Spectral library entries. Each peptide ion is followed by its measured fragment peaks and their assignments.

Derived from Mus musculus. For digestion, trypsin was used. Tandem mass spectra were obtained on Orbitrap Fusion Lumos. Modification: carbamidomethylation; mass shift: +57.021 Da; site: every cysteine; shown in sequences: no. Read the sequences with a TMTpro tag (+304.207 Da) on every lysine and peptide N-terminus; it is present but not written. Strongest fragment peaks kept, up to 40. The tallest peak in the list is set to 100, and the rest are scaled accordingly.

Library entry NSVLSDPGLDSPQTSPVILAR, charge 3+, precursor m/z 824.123
113.405 12
115.087 15
155.083 34 internal PG
158.093 15 y1-NH3
175.120 42 y1
213.089 16 internal DP
224.802 12
226.118 27 internal PQ
230.172 15
286.109 11
305.217 17 cleaved tag
323.226 13
359.241 22 y3
383.194 29 internal DPGL
470.226 24 internal PGLDS
489.317 14
498.222 16
506.293 43 b2
577.367 17 a3
587.356 16 b3-H2O
605.360 76 b3
668.451 48 y6
687.700 12
717.439 15
718.445 51 b4
755.483 48 y7
805.479 34 b5
813.519 13
814.504 16
815.503 16
856.531 55 y8
920.502 100 b6
984.589 18 y9
1081.644 90 y10
1168.677 43 y11
1283.707 31 y12
1485.786 14
1490.839 32
1491.840 55
P(correct): 99%